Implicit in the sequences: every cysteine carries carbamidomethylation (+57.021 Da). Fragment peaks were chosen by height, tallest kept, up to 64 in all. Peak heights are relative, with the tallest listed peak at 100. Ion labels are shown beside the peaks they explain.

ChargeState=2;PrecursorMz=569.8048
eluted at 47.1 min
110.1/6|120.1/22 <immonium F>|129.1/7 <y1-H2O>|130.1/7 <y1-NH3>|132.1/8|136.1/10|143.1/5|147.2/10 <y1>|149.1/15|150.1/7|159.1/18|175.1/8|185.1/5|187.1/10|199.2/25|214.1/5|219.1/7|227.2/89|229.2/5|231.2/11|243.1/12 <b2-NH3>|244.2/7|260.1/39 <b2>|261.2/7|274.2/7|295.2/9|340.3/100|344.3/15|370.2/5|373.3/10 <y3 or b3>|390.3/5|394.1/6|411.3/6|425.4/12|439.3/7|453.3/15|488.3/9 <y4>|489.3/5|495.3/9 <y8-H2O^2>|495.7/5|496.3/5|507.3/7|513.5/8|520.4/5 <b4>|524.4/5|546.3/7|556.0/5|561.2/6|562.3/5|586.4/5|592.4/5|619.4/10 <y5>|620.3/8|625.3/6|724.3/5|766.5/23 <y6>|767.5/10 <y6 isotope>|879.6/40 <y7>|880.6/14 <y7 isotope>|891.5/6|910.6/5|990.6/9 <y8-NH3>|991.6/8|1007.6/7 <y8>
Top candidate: MQLFMDILK
Confidence in the match: 0.99
Mods: none
Share of listed intensity explained: 31%
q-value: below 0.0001
Taxon: Nitrosopumilus maritimus
Neutral mass: 1137.595 Da

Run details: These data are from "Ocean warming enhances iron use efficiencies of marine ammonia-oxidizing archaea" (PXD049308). The sample derives from Nitrosopumilus maritimus SCM1. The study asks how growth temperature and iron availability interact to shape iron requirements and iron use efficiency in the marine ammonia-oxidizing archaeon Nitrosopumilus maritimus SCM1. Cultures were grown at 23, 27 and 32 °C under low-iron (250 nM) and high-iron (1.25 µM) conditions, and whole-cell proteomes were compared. The sample: strain: SCM1; material: whole cells; medium: trace metal clean medium with 1 mM ammonia. The protease used was trypsin. Tandem mass spectra were obtained on Orbitrap Fusion. MS2 resolution: low (0.5 m/z tolerance).